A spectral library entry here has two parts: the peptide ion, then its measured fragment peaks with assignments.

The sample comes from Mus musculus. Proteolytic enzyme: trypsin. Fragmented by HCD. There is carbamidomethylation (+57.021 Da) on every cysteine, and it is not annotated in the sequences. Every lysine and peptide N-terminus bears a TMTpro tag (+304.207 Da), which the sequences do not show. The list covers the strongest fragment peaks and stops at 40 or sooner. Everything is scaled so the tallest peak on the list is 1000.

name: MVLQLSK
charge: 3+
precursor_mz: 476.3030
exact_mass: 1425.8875
Mz: [535.3232, 538.3517, 648.4067, 776.4655, 451.3199, 651.4357, 436.2548, 242.1498, 762.4675, 379.7582, 305.2140, 120.0807, 418.2980, 555.3575, 388.2879, 507.3286, 324.7075, 534.3185, 574.8652, 230.1700, 661.4562, 779.4910, 665.4333, 633.4261, 408.2591, 136.0757, 748.4720, 507.2920, 537.3493, 744.4572, 381.2447, 564.4028, 758.5068, 331.2316, 269.6798, 640.3616, 548.3727, 668.4403, 197.1282, 677.3961]
y: [1000, 876, 583, 450, 435, 386, 369, 95, 79, 79, 74, 72, 65, 64, 61, 58, 55, 50, 47, 47, 47, 45, 43, 41, 41, 40, 39, 39, 36, 34, 34, 33, 33, 32, 30, 30, 29, 29, 28, 28]
ion: ["b2", "y2", "b3", "b4", "y1", "y3", "b1", "int. LQ", "y4-NH3", null, "cleaved tag", null, null, null, null, "a2", null, null, null, null, null, "y4", null, "y3-H2O", "a1", null, "a4", null, null, null, "y4-H2O++", null, null, null, "y2++", null, null, null, null, null]
Est. probability: 0.99

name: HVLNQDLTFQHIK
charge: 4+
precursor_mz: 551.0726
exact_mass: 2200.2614
Mz: [451.3206, 110.0712, 442.2746, 120.0807, 501.2986, 618.4153, 305.2137, 564.4053, 505.3312, 603.9074, 541.3448, 582.3604, 136.0757, 649.4217, 691.3954, 565.3651, 452.2836, 661.4225, 323.2247, 506.2812, 580.8231, 221.6405, 404.2827, 654.8585, 653.4011, 654.3580, 230.1700, 388.2884, 804.4820, 462.3353, 701.4655, 271.1743, 325.2143, 207.6426, 217.0819, 640.3597, 604.3416, 189.0872, 414.2800, 233.1796]
y: [1000, 707, 555, 457, 383, 317, 284, 284, 253, 199, 193, 192, 182, 176, 172, 156, 154, 154, 150, 149, 147, 145, 143, 139, 135, 126, 124, 116, 115, 111, 109, 103, 101, 101, 94, 91, 90, 89, 86, 86]
ion: ["y1", "immonium H", "b1", "immonium F", null, null, "cleaved tag", "y2", null, null, "b2", null, null, null, null, null, null, null, null, "b6++", null, "b1++", null, null, null, null, null, null, null, null, "y3", "b2++", null, null, null, null, "b8-H2O++", null, "a1", null]
Est. probability: 0.99

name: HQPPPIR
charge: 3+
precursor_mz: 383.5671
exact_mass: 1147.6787
Mz: [579.3609, 442.2734, 482.3085, 207.6426, 165.1225, 230.1535, 414.2784, 385.2556, 175.1189, 161.1090, 285.6698, 179.2053, 241.6578, 221.6402, 305.2139, 465.2818, 690.3931, 570.3323, 290.1842, 175.1917, 178.2081, 160.1120, 422.2760, 174.1948, 368.2290, 208.1080, 311.6852, 562.3343, 183.1492, 181.0970, 271.6721, 209.0921, 377.8912, 459.3002, 345.2080, 325.2232, 405.2241, 164.1254, 195.1128, 542.3375]
y: [1000, 880, 822, 597, 507, 464, 379, 344, 286, 256, 228, 214, 199, 188, 170, 165, 165, 150, 146, 132, 124, 120, 104, 94, 86, 79, 77, 77, 77, 74, 73, 73, 68, 65, 64, 56, 56, 53, 52, 52]
ion: ["y5", "b1", "y4", null, null, null, "a1", "y3", "y1", null, "b2++", null, "y4++", "b1++", "cleaved tag", "y4-NH3", "y6-NH3", "b2", "y5++", null, null, null, null, null, "y3-NH3", null, null, "y5-NH3", null, null, null, null, "p-NH3+++", null, null, null, null, null, "int. PP", "a2"]
Est. probability: 0.98

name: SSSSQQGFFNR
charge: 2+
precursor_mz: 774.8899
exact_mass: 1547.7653
Mz: [1388.6372, 1393.6553, 1392.6520, 1391.6475, 1387.6372, 766.3767, 765.8838, 1386.6411, 1157.5327, 120.0807, 175.1189, 1113.5491, 1374.6398, 1319.6119, 1371.6144, 1370.6160, 781.4013, 1244.5656, 966.4804, 392.2458, 640.3195, 909.4586, 983.4667, 1373.6211, 1417.6422, 272.1352, 230.1705, 451.3203, 1260.6121, 1317.6052, 1420.6415, 483.7448, 419.2042, 566.3099, 1085.5502, 759.8842, 305.2141, 1316.6035, 1070.5009, 436.2293]
y: [1000, 834, 638, 621, 613, 197, 182, 177, 176, 143, 131, 122, 118, 117, 113, 113, 102, 101, 92, 91, 76, 75, 74, 74, 71, 65, 63, 62, 62, 61, 56, 55, 52, 52, 50, 50, 49, 46, 46, 43]
ion: [null, null, null, null, null, "p-NH3++", "p-H2O++", null, "y10", "immonium F", "y1", "b8", null, null, null, null, "b5", null, "b7", "b1", "y5", "b6", "y8", null, null, "y2-NH3", null, null, "b9", null, null, null, "y3-NH3", "b3", "a8", null, "cleaved tag", null, "y9", "y3"]
Est. probability: 0.99